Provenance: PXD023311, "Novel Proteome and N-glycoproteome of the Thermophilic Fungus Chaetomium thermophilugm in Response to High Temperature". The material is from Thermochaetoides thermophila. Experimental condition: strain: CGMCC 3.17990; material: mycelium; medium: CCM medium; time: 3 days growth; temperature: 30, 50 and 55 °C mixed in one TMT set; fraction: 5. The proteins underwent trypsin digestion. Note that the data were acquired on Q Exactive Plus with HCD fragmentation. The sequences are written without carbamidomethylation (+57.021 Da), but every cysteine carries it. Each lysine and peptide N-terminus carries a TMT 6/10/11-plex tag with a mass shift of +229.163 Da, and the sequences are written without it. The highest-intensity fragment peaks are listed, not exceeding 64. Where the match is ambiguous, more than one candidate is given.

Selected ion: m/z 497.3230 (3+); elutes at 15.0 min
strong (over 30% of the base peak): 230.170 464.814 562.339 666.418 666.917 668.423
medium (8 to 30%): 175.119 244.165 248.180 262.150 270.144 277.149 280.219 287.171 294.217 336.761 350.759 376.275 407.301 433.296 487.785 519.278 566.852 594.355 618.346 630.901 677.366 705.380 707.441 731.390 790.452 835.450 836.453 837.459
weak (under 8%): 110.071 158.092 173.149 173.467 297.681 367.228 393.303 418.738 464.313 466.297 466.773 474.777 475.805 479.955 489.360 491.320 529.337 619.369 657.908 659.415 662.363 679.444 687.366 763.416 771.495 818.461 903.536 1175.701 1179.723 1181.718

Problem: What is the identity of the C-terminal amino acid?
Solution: It is lysine (K).

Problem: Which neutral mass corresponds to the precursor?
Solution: 1488.947 Da, found by subtracting 1.00728 from the m/z and multiplying the difference by 3.

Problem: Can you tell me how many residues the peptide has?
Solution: The peptide has 7 residues.

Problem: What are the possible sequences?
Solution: KILDEGK
Match confidence: 99%

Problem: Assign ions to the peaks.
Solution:
230.17,cleaved tag
294.22,b1++
350.76,b2++
376.28,y1
407.30,b3++
433.30,y2
464.81,b4++
491.32,precursor-H2O+++
529.34,b5++
562.34,y3
677.37,y4
790.45,y5
903.54,y6

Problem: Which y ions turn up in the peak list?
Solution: y1, y2, y3, y4, y5 and y6.